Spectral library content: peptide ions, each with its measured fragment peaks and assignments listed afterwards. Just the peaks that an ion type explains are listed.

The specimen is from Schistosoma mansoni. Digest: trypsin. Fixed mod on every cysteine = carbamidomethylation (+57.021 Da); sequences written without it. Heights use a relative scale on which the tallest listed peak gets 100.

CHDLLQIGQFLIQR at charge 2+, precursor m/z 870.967
175.119:33 (y1)
298.096:91 (b2)
395.112:13 (b3-H2O)
413.124:97 (b3)
498.213:14 (a4)
526.207:51 (b4)
621.282:16 (b5-H2O)
639.292:28 (b5)
767.353:20 (b6)
861.493:88 (y7)
974.577:71 (y8)
1085.614:30 (y9-NH3)
1102.638:100 (y9)
1215.722:81 (y10)
1328.807:56 (y11)
1426.810:12 (y12-NH3)
1443.835:87 (y12)
Assignment confidence: 0.99